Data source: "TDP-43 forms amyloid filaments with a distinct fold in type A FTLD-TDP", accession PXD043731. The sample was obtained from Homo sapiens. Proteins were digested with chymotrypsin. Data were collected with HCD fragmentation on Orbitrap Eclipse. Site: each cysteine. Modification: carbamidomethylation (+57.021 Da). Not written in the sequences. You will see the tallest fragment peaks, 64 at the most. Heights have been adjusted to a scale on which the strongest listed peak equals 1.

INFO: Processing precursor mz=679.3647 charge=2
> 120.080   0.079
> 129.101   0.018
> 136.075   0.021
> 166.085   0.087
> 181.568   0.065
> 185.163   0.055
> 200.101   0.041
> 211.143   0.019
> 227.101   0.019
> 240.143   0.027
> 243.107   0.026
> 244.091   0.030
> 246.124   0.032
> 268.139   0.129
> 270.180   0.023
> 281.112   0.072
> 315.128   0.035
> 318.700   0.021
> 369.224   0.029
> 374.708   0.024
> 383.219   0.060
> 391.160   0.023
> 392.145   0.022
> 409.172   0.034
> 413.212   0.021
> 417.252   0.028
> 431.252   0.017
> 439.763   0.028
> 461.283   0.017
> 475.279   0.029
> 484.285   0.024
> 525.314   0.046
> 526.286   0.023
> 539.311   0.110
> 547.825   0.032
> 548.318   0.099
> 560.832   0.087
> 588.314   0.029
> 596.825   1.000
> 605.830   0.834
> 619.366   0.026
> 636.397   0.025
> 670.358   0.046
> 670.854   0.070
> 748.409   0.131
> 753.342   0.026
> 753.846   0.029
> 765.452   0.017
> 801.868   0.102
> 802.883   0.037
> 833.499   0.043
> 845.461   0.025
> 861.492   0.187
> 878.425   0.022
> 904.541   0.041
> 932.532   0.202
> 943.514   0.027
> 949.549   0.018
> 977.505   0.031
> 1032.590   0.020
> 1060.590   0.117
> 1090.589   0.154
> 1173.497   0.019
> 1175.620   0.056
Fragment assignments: immonium F (120.080) | y1 (166.085) | int(AQ) (200.101) | a2 (240.143) | int(QD) (244.091) | b2 (268.139) | y2 (281.112) | int(AQD) (315.128) | b5 2+ (318.700) | b6-NH3 2+ (374.708) | b6 2+ (383.219) | y3-H2O (391.160) | y3-NH3 (392.145) | y3 (409.172) | b7-NH3 2+ (431.252) | b7 2+ (439.763) | b8 2+ (475.279) | b9 2+ (539.311) | b10-NH3 2+ (588.314) | b10 2+ (596.825) | b5-NH3 (619.366) | b5 (636.397) | precursor-H2O 2+ (670.358) | precursor-NH3 2+ (670.854) | b6-NH3 (748.409) | b7-NH3 (861.492) | y7 (878.425) | b8-NH3 (932.532) | b8 (949.549) | y8 (977.505) | b9-NH3 (1060.590) | y9 (1090.589) | b10-NH3 (1175.620)
Hits:
- [Gln->pyro-Glu]-QRLVREIAQDF (confidence 99%)
Formula: C60H96N18O18
Precursor mass error: -0.1 ppm
Precursor neutral mass: 1356.715 Da
Order not shown by the fragments: Q1-R2